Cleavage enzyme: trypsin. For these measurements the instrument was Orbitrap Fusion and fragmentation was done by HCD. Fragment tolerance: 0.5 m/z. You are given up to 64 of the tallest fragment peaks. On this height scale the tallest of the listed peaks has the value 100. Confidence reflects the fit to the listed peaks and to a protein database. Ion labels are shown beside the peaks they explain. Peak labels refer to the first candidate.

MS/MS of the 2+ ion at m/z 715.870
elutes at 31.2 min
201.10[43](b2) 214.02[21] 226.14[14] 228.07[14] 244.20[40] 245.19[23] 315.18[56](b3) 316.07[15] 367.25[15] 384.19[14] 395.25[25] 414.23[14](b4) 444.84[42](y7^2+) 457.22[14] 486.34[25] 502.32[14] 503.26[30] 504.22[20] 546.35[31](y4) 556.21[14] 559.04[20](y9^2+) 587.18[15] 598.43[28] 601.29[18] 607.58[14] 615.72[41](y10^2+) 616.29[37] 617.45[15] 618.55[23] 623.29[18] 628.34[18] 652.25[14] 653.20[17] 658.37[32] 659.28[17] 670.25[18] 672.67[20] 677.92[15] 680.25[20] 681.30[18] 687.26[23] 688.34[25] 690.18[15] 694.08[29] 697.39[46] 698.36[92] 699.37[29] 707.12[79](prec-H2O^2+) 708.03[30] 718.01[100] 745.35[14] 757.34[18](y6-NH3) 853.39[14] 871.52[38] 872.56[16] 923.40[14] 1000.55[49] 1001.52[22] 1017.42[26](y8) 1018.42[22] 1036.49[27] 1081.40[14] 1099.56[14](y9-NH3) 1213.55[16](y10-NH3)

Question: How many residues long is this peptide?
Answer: 12 residues long.

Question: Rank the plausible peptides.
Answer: SINVENVETNRR
Estimated probability: 99%

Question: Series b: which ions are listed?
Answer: b2, b3 and b4.

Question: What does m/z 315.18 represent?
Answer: That peak, m/z 315.18, is b3: the first 3 residues (SIN), charge 1+.

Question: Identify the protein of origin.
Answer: Fructose-bisphosphate aldolase 8, cytosolic (FBA8, Q9LF98), residues 42 to 53; the same sequence is also encoded elsewhere (other genes: 2).

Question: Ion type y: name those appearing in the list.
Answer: y4, y7, y8, y9 and y10.